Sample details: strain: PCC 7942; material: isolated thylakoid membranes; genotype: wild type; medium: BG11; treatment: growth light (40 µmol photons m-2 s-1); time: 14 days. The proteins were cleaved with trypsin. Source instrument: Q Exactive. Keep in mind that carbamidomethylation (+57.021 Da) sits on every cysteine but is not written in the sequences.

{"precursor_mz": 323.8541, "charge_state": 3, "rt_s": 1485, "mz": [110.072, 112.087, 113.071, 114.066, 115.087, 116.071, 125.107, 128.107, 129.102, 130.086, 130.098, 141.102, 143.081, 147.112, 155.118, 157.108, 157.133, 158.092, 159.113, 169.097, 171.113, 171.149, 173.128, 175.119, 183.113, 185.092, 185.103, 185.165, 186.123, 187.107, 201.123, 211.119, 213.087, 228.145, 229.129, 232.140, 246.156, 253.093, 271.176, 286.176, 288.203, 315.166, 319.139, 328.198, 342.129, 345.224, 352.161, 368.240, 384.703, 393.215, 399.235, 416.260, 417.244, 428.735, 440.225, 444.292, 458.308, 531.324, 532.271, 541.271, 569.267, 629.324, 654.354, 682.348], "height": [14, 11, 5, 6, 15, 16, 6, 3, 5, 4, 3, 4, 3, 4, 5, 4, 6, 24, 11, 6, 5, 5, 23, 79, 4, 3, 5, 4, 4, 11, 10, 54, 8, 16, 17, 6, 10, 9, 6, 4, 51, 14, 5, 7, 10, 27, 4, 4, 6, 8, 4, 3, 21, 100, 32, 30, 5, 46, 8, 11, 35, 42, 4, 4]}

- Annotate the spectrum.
    428.735 y7^2+
  175.119 y1
  288.203 y2
  629.324 y5
  440.225 internal ARPD
  158.092 y1-NH3
  417.244 y3
  228.145 internal AR
  315.166 y5^2+
  112.087 immonium R-NH3
  342.129 internal PDE
  393.215 y6^2+
  213.087 internal PD
  532.271 y4
  271.176 y2-NH3
  157.133 a2
  384.703 y6-NH3^2+
  682.348 b6
  654.354 a6
  399.235 y3-H2O
  157.108 y1-H2O
  185.092 internal PD-CO

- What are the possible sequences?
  {"IARPDEIR": "99%"}